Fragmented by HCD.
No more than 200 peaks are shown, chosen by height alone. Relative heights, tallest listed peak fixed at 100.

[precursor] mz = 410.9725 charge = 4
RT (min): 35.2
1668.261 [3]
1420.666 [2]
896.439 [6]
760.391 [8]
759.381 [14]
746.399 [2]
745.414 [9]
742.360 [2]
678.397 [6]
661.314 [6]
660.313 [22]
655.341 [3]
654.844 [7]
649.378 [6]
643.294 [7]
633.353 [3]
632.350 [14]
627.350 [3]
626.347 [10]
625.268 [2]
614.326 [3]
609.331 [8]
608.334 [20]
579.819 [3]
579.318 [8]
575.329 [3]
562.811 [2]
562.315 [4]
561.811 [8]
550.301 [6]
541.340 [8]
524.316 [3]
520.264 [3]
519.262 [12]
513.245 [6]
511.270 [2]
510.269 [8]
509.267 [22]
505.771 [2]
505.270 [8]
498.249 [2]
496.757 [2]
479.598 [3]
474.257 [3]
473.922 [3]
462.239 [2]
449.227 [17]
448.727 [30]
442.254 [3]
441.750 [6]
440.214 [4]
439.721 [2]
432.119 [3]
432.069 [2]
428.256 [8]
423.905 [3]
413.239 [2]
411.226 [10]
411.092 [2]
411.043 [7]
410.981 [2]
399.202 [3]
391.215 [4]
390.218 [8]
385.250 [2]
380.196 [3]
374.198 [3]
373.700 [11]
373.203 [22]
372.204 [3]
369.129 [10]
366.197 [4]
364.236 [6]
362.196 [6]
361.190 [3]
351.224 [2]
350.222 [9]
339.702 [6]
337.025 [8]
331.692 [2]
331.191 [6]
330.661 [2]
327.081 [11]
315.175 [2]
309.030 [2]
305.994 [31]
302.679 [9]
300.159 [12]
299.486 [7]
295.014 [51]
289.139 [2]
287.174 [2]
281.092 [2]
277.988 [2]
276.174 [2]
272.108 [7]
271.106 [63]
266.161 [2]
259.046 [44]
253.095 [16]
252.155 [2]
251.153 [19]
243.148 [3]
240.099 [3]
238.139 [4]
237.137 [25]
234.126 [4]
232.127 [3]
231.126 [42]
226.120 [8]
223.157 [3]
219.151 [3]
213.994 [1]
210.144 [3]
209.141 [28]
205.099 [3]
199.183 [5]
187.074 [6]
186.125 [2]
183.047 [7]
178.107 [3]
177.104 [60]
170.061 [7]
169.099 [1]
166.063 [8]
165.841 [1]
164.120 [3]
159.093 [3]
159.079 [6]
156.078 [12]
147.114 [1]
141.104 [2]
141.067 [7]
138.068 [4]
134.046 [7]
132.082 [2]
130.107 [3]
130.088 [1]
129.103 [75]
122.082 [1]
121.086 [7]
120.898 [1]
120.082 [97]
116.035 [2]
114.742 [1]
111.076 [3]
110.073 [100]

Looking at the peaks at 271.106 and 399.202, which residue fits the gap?
Observed difference: 128.096. Matching residue: lysine (K). Residue mass: 128.095.

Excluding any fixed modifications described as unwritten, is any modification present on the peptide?
No modifications to list.

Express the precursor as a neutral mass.
Mass (neutral) 1639.861 Da, computed as (m/z − 1.00728) × 4.

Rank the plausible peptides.
GFKGELIHVFNKHD (prob. 99%)

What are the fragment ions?
110.073 H immonium
111.076 H immonium 13C
116.035 y1-H2O
120.082 F immonium
121.086 F immonium 13C
134.046 y1
159.079 internal GE-CO
177.104 a2
178.107 a2 13C
186.125 internal KG
187.074 internal GE
205.099 b2
209.141 internal HV-CO
210.144 internal HV-CO 13C
223.157 internal IH-CO
237.137 internal HV
238.139 internal HV 13C
243.148 internal NK
251.153 internal IH
252.155 internal IH 13C
253.095 y2-H2O
266.161 internal KH
271.106 y2
272.108 y2 13C
276.174 internal FK
299.486 y7(3+)
300.159 internal GEL
330.661 y5(2+)
350.222 internal IHV
351.224 internal IHV 13C
361.190 internal VFN
364.236 internal LIH
372.204 b4-H2O
380.196 y6(2+)
390.218 b4
399.202 y3
428.256 internal KGEL
439.721 y7-H2O(2+)
440.214 y7-NH3(2+)
441.750 b8(2+)
442.254 b8(2+) 13C
448.727 y7(2+)
449.227 y7(2+) 13C
462.239 internal FKGE
479.598 y12(3+)
496.757 y8-NH3(2+)
498.249 internal HVFN
505.270 y8(2+)
505.771 y8(2+) 13C
513.245 y4
519.262 b5
520.264 b5 13C
561.811 y9(2+)
562.315 y9(2+) 13C
632.350 b6
633.353 b6 13C
643.294 y5-NH3
654.844 y11(2+)
655.341 y11(2+) 13C
660.313 y5
661.314 y5 13C
742.360 y6-NH3
745.414 b13-H2O(2+)
759.381 y6
760.391 y6 13C
896.439 y7

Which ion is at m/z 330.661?
Ion y5(2+) is the peak at m/z 330.661: the last 5 residues (FNKHD), charge 2+.

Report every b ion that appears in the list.
b2, b4, b5, b6 and b8.

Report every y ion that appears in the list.
y1, y2, y3, y4, y5, y6, y7, y8, y9, y11 and y12.

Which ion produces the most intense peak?
m/z 110.073 is due to H immonium, that is, the immonium ion of histidine.